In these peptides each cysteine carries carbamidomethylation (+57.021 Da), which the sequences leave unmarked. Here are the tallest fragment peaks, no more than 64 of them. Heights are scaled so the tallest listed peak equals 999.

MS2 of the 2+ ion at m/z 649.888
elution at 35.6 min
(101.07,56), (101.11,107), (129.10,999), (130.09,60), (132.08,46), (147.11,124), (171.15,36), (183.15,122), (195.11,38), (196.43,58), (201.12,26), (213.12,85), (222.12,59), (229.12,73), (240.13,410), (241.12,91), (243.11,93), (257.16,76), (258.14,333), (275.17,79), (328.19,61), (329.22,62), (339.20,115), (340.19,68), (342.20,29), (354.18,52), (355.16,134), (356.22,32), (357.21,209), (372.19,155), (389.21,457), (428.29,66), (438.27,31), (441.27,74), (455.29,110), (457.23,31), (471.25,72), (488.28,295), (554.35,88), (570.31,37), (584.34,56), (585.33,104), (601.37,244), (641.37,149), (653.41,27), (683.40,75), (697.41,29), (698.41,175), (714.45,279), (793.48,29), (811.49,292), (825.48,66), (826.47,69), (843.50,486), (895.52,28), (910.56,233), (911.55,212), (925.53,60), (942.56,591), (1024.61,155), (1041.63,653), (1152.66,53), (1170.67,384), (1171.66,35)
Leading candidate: KEVVELLVNQK
Posterior probability: 99%
Chemical formula: C58H103N15O18
Share of listed intensity explained: 87%
Bond coverage: 10 of 10
Protein match: Uncharacterized protein (SMACR_00483, A0A8S8ZWY2)
Protein positions: 51-61
Protein's organism: Sordaria macrospora
Identified fragments: 147.11 -> y1, 275.17 -> y2, 389.21 -> y3, 488.28 -> y4, 601.37 -> y5, 714.45 -> y6, 843.50 -> y7, 942.56 -> y8, 1041.63 -> y9, 1170.67 -> y10, 258.14 -> b2, 357.21 -> b3, 585.33 -> b5, 698.41 -> b6, 811.49 -> b7, 910.56 -> b8, 1024.61 -> b9, 1152.66 -> b10, 129.10 -> y1-H2O, 130.09 -> y1-NH3, 257.16 -> y2-H2O, 372.19 -> y3-NH3, 471.25 -> y4-NH3, 584.34 -> y5-NH3, 825.48 -> y7-H2O, 826.47 -> y7-NH3, 925.53 -> y8-NH3, 240.13 -> b2-H2O, 241.12 -> b2-NH3, 339.20 -> b3-H2O, 340.19 -> b3-NH3, 438.27 -> b4-H2O, 793.48 -> b7-H2O, 101.11 -> a1, 329.22 -> a3, 641.37 -> precursor-NH3(2+), 201.12 -> EV-CO internal, 229.12 -> EV internal, 243.11 -> NQ internal, 328.19 -> EVV internal, 342.20 -> VEL internal, 356.22 -> ELL internal, 441.27 -> VVEL internal, 455.29 -> VELL internal, 457.23 -> EVVE internal, 101.07 -> immonium Q

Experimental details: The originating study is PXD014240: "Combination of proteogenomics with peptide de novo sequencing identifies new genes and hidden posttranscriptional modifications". The origin of the sample is Sordaria macrospora. Sample details: strain: R19027 (wild type); genotype: wild type; genome: PRJNA391581; material: mycelium; time: 7 days; medium: BMM liquid medium; method: trypsin digestion, pH 8. Enzymatic digestion was performed using trypsin.